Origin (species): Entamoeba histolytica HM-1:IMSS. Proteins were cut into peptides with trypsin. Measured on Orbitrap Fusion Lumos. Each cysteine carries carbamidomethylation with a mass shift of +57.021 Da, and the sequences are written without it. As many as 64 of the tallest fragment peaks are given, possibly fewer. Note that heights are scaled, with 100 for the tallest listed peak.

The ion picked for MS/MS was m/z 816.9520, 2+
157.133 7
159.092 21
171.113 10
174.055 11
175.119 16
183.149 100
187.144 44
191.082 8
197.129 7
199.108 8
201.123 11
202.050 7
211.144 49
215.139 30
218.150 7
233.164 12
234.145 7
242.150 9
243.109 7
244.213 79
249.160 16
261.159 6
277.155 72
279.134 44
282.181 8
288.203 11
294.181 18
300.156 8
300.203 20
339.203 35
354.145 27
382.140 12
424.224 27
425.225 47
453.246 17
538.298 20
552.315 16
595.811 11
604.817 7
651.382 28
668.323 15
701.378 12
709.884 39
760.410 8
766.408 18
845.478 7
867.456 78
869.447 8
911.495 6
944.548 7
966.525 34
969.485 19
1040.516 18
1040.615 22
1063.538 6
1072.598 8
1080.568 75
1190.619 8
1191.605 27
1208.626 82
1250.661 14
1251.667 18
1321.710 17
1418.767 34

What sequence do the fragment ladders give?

With m/z 816.9520 and charge 2+, the precursor has a neutral mass of 1631.889 Da.

y ions, from the C-terminus, starting at water plus a proton (19.018):
y1 175.119: +156.101 = R
y? 538.298: +363.179 = a stretch of undetermined residues
y? 651.382: +113.084 = L/I
y? 766.408: +115.026 = D
y? 867.456: +101.048 = T
y? 966.525: +99.069 = V
y? 1080.568: +114.043 = N
y? 1208.626: +128.058 = Q
y? 1321.710: +113.084 = L/I
y? 1418.767: +97.057 = P
Between the last y ion and the whole peptide (MH+): 214.13 = maybe L/I + T; order not shown

Putting the steps together: {214.13}PLQNVTDL{363.179}R. This is not a full sequence. L is written for L/I.

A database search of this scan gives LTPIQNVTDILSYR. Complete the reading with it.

LT weighs 214.132, for the gap of 214.13.
LSY weighs 363.179, for the gap of 363.179.
Its calculated mass is 1631.888 Da, and the precursor gives 1631.889.

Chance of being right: 0.99
Assigned peaks: 175.119: y1, 538.298: y4, 651.382: y5, 766.408: y6, 867.456: y7, 966.525: y8, 1080.568: y9, 1208.626: y10, 604.817: y10²⁺, 1321.710: y11, 1418.767: y12, 709.884: y12²⁺, 760.410: y13²⁺, 215.139: b2, 425.225: y7-H2O²⁺, 1063.538: y9-NH3, 1190.619: y10-H2O, 1191.605: y10-NH3, 595.811: y10-H2O²⁺, 701.378: y12-NH3²⁺, 197.129: b2-H2O, 294.181: b3-H2O, 187.144: a2, 171.113: internal TP-CO, 183.149: internal PI-CO, 199.108: internal TP, 201.123: internal VT, 211.144: internal PI, 242.150: internal IQ, 243.109: internal QN, 339.203: internal PIQ, 453.246: internal PIQN, 552.315: internal PIQNV